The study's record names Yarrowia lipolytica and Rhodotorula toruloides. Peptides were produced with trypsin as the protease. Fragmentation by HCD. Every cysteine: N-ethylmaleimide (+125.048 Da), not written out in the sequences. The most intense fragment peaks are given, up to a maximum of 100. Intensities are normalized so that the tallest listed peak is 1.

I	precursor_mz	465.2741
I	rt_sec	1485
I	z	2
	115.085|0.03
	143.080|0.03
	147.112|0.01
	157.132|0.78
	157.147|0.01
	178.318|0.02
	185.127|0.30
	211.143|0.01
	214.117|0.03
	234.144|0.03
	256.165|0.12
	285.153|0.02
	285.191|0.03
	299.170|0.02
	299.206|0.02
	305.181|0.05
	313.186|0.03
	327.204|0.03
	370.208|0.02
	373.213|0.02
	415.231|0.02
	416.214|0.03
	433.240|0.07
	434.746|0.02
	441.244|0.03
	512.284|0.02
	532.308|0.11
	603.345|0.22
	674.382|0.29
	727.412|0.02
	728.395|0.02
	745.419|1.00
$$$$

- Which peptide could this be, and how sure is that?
  AIAAAVQASK (confident)

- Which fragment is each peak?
  147.112: y1 | 234.144: y2 | 305.181: y3 | 433.240: y4 | 532.308: y5 | 603.345: y6 | 674.382: y7 | 745.419: y8 | 373.213: y8^2 | 185.127: b2 | 256.165: b3 | 327.204: b4 | 415.231: y4-H2O | 416.214: y4-NH3 | 727.412: y8-H2O | 728.395: y8-NH3 | 157.132: a2 | 299.206: a4 | 115.085: internal AA-CO | 143.080: internal AA | 214.117: internal AAA | 299.170: internal AVQ | 313.186: internal AAAV | 370.208: internal AAVQ

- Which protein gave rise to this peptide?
  FGENESH: predicted gene_6.413 protein (FGENESH: predicted gene_6.413, A0A0K3CGG2, Rhodotorula toruloides), residues 760 to 769 (shared; other genes: 1).

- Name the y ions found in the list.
  y1, y2, y3, y4, y5, y6, y7 and y8.

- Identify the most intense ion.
  The ion y8 accounts for m/z 745.419: the last 8 residues (AAAVQASK), charge 1+.